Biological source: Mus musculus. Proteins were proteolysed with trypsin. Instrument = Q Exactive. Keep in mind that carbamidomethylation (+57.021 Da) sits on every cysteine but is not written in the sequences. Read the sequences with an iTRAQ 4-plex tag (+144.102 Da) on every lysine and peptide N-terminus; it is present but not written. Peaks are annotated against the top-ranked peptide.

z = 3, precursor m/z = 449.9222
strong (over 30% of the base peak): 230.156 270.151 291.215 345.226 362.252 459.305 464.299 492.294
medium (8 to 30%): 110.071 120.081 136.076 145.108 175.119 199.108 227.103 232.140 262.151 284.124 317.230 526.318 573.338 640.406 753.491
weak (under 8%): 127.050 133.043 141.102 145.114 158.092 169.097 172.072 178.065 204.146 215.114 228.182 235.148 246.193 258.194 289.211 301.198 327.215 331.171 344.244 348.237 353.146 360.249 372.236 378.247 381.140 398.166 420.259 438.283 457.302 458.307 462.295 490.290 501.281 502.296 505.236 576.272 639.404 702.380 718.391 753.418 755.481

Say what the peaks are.
y1 +K 291.215, y2 +A 362.252, y3 +P 459.305, y3^2 230.156, b1 +S 232.140, b2 +L 345.226, b3 +F 492.294, b5 +PE 718.391, y2-H2O 344.244, b2-H2O 327.215, a1 204.146, a2 317.230, a3 464.299, internal-PA-CO 141.102, internal-PA 169.097, internal-GN 172.072, internal-PE-CO 199.108, internal-PE 227.103, internal-PEG 284.124, internal-PEGN 398.166, imm. F 120.081, cleaved tag 145.108

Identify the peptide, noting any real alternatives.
{"SLFPEGNPAK": "99%"}

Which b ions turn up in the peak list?
b1, b2, b3 and b5.

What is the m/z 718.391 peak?
The peak at m/z 718.391 is the ion b5, which here means the first 5 residues (SLFPE), charge 1+.

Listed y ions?
y1, y2 and y3.

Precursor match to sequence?
Against the calculated m/z of 449.9219, the error is +0.7 ppm.